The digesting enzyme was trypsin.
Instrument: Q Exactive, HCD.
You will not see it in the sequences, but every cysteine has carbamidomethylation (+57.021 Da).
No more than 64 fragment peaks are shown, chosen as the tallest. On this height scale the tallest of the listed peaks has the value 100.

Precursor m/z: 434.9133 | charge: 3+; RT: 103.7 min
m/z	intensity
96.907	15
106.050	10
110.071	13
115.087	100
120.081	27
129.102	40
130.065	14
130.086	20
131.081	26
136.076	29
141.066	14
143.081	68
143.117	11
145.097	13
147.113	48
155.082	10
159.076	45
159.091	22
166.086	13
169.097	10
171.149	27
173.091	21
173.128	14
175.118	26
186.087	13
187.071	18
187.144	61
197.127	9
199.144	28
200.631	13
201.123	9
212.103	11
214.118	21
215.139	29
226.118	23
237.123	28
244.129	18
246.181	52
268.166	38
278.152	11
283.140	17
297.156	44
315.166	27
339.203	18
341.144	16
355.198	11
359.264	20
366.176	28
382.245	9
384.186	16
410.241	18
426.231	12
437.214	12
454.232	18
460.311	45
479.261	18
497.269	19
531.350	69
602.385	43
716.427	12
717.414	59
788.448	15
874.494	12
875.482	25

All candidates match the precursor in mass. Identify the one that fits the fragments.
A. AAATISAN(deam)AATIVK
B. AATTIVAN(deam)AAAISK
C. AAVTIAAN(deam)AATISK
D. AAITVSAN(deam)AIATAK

Select A (AAATISAN(deam)AATIVK). Matched fragment ions of the b and y series: 12 for A, 3 for B, 2 for C and 2 for D.

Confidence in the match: 98%
Fragment annotation: a_2 115.087 | y_1-H2O 129.102 | y_1-NH3 130.086 | internal SA-CO 131.081 | internal SA-H2O 141.066 | b_2 143.081 | internal AT-CO 145.097 | y_1 147.113 | internal AT-H2O 155.082 | internal SA 159.076 | internal AT 173.091 | internal IS-CO 173.128 | internal AN(deam) 187.071 | internal TI-CO 187.144 | internal TI-H2O 197.127 | internal IS 201.123 | b_3 214.118 | internal TI 215.139 | internal AAT-H2O 226.118 | internal AAT 244.129 | y_2 246.181 | b_4-H2O 297.156 | b_4 315.166 | y_3 359.264 | b_5-H2O 410.241 | y_4 460.311 | b_6-H2O 497.269 | y_5 531.350 | y_6 602.385 | y_7 717.414 | y_8 788.448 | y_9 875.482